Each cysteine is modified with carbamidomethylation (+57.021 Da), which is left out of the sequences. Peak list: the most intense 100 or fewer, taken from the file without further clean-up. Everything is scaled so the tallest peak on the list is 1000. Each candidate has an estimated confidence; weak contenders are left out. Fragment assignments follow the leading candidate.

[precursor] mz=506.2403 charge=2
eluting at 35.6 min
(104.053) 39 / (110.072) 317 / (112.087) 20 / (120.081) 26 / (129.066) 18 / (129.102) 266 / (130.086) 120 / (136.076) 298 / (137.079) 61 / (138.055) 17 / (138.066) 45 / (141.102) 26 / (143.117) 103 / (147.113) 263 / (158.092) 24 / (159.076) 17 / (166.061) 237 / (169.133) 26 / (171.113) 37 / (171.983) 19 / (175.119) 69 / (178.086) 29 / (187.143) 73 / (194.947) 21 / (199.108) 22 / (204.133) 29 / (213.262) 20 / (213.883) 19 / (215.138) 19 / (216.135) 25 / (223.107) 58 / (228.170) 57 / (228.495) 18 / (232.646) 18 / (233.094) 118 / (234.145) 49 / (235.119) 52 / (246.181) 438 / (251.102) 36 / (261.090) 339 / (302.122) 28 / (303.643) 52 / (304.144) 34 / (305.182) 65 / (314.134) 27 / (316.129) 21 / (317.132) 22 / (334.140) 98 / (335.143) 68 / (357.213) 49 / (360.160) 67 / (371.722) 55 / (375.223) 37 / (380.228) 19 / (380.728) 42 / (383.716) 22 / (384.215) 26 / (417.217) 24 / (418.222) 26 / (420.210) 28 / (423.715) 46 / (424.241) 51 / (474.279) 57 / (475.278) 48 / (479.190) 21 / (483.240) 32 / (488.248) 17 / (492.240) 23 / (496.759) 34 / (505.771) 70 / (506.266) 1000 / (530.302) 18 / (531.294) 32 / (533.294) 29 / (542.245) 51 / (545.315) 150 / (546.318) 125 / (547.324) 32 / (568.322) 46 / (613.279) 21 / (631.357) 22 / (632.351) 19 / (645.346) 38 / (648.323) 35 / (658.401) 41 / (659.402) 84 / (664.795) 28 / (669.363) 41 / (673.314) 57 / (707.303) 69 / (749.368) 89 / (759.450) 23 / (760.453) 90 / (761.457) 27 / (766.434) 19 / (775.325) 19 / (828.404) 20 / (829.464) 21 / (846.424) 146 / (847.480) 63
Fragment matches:
110.072: imm. H
129.102: y1-18
130.086: y1-17
138.066: a1
147.113: y1
166.061: b1
216.135: y2-18
234.145: y2
235.119: a2
305.182: y3
314.134: int(PTD)
420.210: y4
423.715: y8(2+)
479.190: b4
533.294: y5
542.245: int(PTDLD)
648.323: y6
707.303: b6
749.368: y7
828.404: y8-18
846.424: y8
Assignment: [Formyl]-HPTDLDASK
Confidence: 90%
Formula: C42H66N12O17; Precursor error: -0.8 ppm; Cleavages seen: 8 of 8; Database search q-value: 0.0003; Protein: Creatine kinase S-type, mitochondrial (Ckmt2, Q6P8J7); Protein positions: 141-149; Taxon: Mus musculus; Order taken from the database: none

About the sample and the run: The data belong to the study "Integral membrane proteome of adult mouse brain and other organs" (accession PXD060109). Sample from Mus musculus. Protein digestion was performed with trypsin.